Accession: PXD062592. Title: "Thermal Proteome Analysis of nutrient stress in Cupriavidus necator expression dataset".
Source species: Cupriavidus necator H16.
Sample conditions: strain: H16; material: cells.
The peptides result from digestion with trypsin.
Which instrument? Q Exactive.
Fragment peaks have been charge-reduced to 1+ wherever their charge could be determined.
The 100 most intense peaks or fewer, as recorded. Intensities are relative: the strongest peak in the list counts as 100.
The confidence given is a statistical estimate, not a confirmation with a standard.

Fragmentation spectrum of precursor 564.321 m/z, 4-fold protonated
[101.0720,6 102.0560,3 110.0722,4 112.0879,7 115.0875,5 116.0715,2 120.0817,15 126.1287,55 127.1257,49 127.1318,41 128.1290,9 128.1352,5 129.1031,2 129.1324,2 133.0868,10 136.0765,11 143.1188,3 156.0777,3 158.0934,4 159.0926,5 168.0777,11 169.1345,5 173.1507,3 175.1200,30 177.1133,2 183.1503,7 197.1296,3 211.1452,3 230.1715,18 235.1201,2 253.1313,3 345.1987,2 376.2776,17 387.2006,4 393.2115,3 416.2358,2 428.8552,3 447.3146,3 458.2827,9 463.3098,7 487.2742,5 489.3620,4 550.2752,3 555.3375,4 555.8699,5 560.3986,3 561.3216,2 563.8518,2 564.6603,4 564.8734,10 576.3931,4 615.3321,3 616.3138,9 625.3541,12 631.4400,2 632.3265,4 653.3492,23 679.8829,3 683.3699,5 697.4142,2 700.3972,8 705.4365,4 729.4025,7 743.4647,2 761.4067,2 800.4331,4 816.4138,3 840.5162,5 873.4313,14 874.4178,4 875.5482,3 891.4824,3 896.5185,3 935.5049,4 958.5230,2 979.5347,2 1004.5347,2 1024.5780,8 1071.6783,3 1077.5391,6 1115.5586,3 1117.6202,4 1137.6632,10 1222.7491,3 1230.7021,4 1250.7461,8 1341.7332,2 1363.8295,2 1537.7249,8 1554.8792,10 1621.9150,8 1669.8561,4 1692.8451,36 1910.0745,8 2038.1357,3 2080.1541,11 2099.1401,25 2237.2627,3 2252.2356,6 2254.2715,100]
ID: [TMT6plex]-DAAGRPVQLLLGQYRPDR (0.99)
PTMs: a TMT 6/10/11-plex tag on the N-terminus
Calculated mass: 2253.2545 Da
Bonds covered: 11 of 17
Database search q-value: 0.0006
Protein's organism: Cupriavidus necator
Precursor neutral mass: 2253.255 Da
Residues whose order the peaks leave open: G4-R5, P6-V7, G12-R15, P16-D17
Ion assignments:
175.1200: y1
387.2006: y3
1004.5347: y8
1117.6202: y9
1230.7021: y10
679.8829: y11 2+
1554.8792: y13
1910.0745: y17
345.1987: b1
416.2358: b2
487.2742: b3
700.3972: b5
896.5185: b7
1024.5780: b8
1137.6632: b9
1250.7461: b10
1363.8295: b11
2080.1541: b17
158.0934: y1-NH3
816.4138: y6-H2O
873.4313: y7-H2O
874.4178: y7-NH3
1341.7332: y11-NH3
683.3699: b5-NH3
1222.7491: a10
2254.2715: precursor
101.0720: imm. Q
112.0879: imm. R-NH3
136.0765: imm. Y
230.1715: intact tag
126.1287: reporter ion
127.1257: reporter ion
127.1318: reporter ion
128.1290: reporter ion
128.1352: reporter ion
129.1324: reporter ion